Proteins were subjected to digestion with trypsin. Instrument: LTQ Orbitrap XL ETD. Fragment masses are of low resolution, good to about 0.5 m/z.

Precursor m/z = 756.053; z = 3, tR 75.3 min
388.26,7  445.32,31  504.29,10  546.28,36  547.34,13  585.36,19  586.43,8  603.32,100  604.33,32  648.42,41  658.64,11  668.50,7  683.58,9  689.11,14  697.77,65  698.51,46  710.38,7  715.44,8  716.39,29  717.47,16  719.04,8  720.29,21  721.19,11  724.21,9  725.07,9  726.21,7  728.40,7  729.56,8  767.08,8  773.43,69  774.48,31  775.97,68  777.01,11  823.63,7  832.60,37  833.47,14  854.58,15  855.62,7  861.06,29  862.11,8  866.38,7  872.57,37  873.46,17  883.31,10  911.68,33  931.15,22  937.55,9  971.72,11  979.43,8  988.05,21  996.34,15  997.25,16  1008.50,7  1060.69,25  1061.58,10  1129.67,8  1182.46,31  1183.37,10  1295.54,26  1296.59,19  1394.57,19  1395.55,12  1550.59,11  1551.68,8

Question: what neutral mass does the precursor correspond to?
The expression (m/z − 1.00728) × 3 evaluates to 2265.137 Da.

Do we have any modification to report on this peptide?
Negative.

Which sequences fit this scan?
SGETEDTYIADLVVGLGTGQIK
Confidence in the match: 0.99
Other possibilities: none in contention

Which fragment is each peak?
388.26 [y3], 445.32 [y4], 504.29 [b5], 546.28 [y5], 547.34 [y5 iso1], 585.36 [y6-H2O], 586.43 [y6-H2O iso1], 603.32 [y6], 604.33 [y6 iso1], 648.42 [b12++], 683.58 [y14-H2O++], 697.77 [b13++], 716.39 [y7], 717.47 [y7 iso1], 720.29 [b7], 721.19 [b7 iso1], 767.08 [b15-H2O++], 773.43 [y8], 774.48 [y8 iso1], 775.97 [b15++], 823.63 [b16-H2O++], 832.60 [b16++], 854.58 [y9-H2O], 855.62 [y9-H2O iso1], 861.06 [b17++], 872.57 [y9], 873.46 [y9 iso1], 883.31 [b8], 911.68 [b18++], 931.15 [b19-H2O++], 937.55 [y18-H2O++], 971.72 [y10], 988.05 [y19-H2O++], 996.34 [b9], 997.25 [y19++], 1060.69 [b21++], 1182.46 [b11], 1183.37 [b11 iso1], 1295.54 [b12], 1296.59 [b12 iso1], 1394.57 [b13], 1395.55 [b13 iso1], 1550.59 [b15], 1551.68 [b15 iso1]

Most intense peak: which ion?
The signal at m/z 603.32 corresponds to y6, namely the last 6 residues (GTGQIK), charge 1+.

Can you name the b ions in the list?
b5, b7, b8, b9, b11, b12, b13, b15, b16, b17, b18 and b21.